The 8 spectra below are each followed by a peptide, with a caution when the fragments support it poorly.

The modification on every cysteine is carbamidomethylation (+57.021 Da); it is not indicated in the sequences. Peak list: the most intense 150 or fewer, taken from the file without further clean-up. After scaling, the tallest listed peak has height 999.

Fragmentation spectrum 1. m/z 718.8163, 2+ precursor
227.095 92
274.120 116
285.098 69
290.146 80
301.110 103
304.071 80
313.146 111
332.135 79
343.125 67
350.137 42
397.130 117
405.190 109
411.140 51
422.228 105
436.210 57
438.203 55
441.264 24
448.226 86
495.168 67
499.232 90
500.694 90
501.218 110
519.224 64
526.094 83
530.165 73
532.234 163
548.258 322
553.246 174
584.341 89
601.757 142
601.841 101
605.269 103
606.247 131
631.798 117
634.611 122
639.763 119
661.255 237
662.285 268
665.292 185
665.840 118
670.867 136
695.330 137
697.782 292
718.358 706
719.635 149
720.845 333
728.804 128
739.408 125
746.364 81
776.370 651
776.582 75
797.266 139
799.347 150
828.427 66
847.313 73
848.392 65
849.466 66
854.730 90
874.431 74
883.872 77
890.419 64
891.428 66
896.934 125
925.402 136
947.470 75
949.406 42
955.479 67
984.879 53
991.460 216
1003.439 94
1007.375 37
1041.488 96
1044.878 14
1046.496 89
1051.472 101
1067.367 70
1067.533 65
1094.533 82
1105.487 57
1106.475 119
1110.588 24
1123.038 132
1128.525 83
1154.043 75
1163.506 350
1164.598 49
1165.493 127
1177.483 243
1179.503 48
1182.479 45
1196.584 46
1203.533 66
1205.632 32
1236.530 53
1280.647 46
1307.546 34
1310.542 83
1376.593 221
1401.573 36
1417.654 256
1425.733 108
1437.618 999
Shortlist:
#1 LCGDTNLN[Deamidated]NMQR (95%)
Mods: deamidation on N8; Molecular formula: C55H93N19O22S2; Order not shown by the fragments: L7-N8, N9-R12
Peak identities: 776.370 (y6), 1163.506 (y10), 548.258 (y4), 662.285 (y11++), 661.255 (b6), 991.460 (y8), 1106.475 (y9), 274.120 (b2), 891.428 (y7 iso1), 890.419 (y7)

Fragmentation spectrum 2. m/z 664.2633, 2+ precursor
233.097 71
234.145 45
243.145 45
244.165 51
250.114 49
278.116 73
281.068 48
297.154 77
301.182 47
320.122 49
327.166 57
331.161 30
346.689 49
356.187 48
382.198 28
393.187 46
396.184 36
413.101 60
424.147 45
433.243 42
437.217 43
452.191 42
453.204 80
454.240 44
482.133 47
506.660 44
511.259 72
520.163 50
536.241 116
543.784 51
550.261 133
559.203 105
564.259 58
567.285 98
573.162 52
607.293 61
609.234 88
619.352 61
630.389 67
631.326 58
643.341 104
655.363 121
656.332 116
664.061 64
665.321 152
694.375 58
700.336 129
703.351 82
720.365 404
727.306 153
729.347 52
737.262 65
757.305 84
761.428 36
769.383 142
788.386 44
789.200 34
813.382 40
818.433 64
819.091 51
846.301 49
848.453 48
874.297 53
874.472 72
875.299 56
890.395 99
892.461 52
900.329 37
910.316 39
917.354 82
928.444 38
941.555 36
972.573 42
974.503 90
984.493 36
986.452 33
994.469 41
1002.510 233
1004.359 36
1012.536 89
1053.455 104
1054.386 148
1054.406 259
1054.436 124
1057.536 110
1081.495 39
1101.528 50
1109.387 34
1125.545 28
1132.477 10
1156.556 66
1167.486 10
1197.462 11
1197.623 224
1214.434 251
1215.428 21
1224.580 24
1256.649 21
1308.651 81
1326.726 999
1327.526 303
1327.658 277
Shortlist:
#1 ICHCDMGYSGK (80%)
Peak identities: 1327.526 (parent), 1054.406 (y9), 1214.434 (y10), 757.305 (y7), 917.354 (y8), 511.259 (y5), 875.299 (b7 iso1), 874.297 (b7), 846.301 (a7), 900.329 (y8-NH3), 1215.428 (y10 iso1)

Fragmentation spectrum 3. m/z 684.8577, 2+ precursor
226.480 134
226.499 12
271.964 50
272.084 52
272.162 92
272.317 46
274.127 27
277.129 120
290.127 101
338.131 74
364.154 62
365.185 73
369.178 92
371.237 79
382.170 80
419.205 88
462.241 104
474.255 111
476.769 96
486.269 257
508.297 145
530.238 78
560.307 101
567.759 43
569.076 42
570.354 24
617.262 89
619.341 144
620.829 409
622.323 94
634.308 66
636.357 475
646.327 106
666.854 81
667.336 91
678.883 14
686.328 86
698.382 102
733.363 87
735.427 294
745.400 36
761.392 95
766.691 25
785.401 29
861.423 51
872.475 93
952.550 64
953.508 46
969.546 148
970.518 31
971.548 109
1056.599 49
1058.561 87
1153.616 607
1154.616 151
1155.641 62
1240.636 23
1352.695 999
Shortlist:
#1 QSPSPHVQHVPR (99%)
Mods: none; Molecular formula: C59H93N21O17; Peptide ends: one end was not made by the enzyme; Order not shown by the fragments: P3-S4, V10-R12
Peak identities: 1153.616 (y10), 636.357 (y5), 620.829 (y11++), 735.427 (y6), 1154.616 (y10 iso1), 969.546 (y8), 508.297 (y4), 619.341 (y5-NH3), 646.327 (internal PSPHVQ), 462.241 (internal PHVQ), 872.475 (y7), 369.178 (internal SPSP), 617.262 (b6-NH3), 419.205 (internal PSPH), 733.363 (b7), 382.170 (b4-H2O), 371.237 (y3), 861.423 (b8), 1240.636 (y11)

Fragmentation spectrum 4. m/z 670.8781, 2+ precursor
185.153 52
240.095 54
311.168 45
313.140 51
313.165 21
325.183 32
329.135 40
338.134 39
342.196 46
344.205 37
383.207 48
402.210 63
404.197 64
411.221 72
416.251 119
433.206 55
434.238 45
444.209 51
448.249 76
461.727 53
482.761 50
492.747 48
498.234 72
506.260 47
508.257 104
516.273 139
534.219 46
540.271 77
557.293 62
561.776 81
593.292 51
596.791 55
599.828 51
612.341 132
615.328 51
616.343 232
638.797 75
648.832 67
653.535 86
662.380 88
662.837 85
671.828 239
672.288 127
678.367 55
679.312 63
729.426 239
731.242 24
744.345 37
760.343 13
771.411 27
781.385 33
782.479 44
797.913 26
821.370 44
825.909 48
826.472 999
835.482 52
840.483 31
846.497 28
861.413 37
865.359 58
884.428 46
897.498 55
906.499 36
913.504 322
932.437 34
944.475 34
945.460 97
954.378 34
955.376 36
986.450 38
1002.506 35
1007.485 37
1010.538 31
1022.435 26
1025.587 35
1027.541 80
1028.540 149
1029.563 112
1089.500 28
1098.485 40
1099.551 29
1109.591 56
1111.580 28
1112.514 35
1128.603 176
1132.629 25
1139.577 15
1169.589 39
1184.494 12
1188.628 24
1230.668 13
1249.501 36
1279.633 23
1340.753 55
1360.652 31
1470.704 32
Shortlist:
#1 VLTNSPLEAQLR (99%)
Mods: none; Molecular formula: C58H101N17O19; Peptide ends: one end was not made by the enzyme; Order not shown by the fragments: V1-L2, E8-R12
Peak identities: 826.472 (y7), 913.504 (y8), 729.426 (y6), 616.343 (y5), 1128.603 (y10), 612.341 (b6), 662.380 (parent-NH3++), 1027.541 (y9), 448.249 (y8-H2O++), 411.221 (b4-NH3), 1340.753 (parent), 1010.538 (y9-NH3), 1111.580 (y10-NH3)

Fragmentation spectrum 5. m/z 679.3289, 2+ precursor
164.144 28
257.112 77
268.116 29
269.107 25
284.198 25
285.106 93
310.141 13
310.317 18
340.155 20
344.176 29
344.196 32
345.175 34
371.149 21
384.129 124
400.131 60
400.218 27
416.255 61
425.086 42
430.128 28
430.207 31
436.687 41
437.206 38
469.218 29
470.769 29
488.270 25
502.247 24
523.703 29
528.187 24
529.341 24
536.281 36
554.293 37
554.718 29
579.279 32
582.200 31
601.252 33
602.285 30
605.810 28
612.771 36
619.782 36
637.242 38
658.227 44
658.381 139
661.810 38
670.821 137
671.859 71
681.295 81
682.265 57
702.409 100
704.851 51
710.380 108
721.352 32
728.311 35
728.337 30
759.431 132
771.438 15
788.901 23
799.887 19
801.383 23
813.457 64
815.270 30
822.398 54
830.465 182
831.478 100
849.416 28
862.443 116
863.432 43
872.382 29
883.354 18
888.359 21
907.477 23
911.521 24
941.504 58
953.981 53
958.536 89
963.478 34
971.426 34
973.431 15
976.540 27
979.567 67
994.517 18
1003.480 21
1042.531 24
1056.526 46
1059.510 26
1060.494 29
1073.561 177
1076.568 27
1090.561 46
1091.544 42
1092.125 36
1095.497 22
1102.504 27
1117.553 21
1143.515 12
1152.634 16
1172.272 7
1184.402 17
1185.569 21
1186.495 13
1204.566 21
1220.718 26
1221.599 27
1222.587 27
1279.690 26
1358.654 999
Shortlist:
#1 [Delta:H(2)C(2)]-EEDQATEILQR (90%)
Mods: an acetaldehyde adduct on the N-terminus; Order not shown by the fragments: E1-E2, L9-R11
Peak identities: 830.465 (y7), 1073.561 (y9), 658.381 (y5), 670.821 (parent-NH3++), 759.431 (y6), 285.106 (b2), 958.536 (y8), 257.112 (a2), 416.255 (y3), 400.131 (b3), 941.504 (y8-NH3), 682.265 (b6-H2O), 1056.526 (y9-NH3), 582.200 (b5-NH3), 344.176 (internal TEI), 528.187 (b4), 529.341 (y4), 1185.569 (y10-NH3)

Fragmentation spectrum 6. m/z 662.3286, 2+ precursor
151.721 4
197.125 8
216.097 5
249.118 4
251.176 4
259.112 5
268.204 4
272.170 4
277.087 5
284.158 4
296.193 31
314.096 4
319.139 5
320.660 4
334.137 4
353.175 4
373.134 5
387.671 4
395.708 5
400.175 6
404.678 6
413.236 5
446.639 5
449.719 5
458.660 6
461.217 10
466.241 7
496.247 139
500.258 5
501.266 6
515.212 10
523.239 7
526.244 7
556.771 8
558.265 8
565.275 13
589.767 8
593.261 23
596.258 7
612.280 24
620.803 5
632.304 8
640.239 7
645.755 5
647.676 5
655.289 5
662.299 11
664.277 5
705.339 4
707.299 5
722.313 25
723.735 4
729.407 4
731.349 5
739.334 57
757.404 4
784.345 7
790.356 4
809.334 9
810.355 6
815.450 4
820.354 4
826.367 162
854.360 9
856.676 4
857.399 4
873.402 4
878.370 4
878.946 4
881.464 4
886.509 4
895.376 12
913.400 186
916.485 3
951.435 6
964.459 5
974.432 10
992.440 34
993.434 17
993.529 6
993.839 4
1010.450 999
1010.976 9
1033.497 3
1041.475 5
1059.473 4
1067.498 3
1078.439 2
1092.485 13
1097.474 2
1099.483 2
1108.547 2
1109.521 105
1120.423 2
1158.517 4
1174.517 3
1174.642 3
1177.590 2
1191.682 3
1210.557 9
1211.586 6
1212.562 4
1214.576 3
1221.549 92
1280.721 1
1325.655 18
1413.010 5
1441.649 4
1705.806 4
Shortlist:
#1 LTVPSSQN[Deamidated]SSFR (95%)
Mods: deamidation on N8; Molecular formula: C56H90N16O21; Order not shown by the fragments: Q7-N8, S9-R12
Peak identities: 1010.450 (y9), 913.400 (y8), 826.367 (y7), 496.247 (y4), 1109.521 (y10), 739.334 (y6), 992.440 (y9-H2O), 296.193 (b3-H2O), 722.313 (y6-NH3), 593.261 (y5-H2O), 1092.485 (y10-NH3), 1210.557 (y11), 809.334 (y7-NH3), 197.125 (b2-H2O), 404.678 (y7-H2O++), 216.097 (internal SQ), 284.158 (internal VPS)

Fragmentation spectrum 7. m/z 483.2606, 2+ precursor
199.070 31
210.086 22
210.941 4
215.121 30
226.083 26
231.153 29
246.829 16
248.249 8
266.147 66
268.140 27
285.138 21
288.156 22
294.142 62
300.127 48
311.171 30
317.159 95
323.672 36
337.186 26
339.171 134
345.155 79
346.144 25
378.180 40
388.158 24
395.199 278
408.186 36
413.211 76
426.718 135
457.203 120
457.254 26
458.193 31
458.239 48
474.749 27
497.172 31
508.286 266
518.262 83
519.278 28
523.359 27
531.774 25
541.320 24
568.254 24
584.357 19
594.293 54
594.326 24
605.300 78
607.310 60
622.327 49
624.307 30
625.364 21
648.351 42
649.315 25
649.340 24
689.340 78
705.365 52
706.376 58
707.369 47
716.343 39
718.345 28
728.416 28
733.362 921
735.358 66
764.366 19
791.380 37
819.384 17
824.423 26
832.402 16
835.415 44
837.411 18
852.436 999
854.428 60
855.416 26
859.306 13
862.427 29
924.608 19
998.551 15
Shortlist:
#1 IFT[Dehydrated]NLYGR (90%)
Mods: dehydration on T3; Molecular formula: C46H68N12O11; Order not shown by the fragments: Y6-R8
Peak identities: 852.436 (y7), 395.199 (y3), 508.286 (y4), 426.718 (y7++), 345.155 (internal FT[Dehydrated]N), 605.300 (y5-NH3), 705.365 (y6), 622.327 (y5), 458.239 (b4), 835.415 (y7-NH3), 378.180 (y3-NH3), 311.171 (internal T[Dehydrated]NL), 474.749 (parent-NH3++)

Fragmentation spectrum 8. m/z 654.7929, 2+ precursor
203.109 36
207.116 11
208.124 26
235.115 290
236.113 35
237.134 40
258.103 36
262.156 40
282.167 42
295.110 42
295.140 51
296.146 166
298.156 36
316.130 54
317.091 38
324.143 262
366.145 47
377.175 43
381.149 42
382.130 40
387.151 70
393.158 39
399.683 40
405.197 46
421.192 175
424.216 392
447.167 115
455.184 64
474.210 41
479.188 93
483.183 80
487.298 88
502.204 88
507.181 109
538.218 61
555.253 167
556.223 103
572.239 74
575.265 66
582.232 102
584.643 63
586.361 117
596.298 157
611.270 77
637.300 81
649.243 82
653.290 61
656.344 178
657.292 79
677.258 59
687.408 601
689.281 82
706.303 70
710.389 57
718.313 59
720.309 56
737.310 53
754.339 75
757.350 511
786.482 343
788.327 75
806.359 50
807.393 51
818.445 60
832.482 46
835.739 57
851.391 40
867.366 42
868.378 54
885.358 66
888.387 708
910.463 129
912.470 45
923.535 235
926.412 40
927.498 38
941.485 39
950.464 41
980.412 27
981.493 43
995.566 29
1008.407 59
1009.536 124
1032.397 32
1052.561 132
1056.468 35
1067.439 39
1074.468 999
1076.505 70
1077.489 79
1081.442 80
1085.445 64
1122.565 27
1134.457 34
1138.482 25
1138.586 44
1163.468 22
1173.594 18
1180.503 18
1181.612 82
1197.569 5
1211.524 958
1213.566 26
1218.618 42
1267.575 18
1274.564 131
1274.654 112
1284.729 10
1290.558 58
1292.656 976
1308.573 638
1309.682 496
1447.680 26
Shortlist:
#1 PHWMTTMYGGK (99%)
Mods: none; Molecular formula: C59H85N15O15S2; Order not shown by the fragments: Y8-K11
Peak identities: 1074.468 (y9), 1211.524 (y10), 888.387 (y8), 1308.573 (parent), 757.350 (y7), 424.216 (y4), 235.115 (b2), 421.192 (b3), 555.253 (y5), 754.339 (b6), 885.358 (b7), 455.184 (internal HWM), 538.218 (y5-NH3), 867.366 (b7-H2O), 1056.468 (y9-H2O)

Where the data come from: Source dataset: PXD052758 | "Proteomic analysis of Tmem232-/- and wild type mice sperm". Sample species: Mus musculus. Enzymatic digestion was performed using trypsin. The experiment used timsTOF Pro as its mass spectrometer. The software merged each recognised isotope cluster into one peak at charge 1.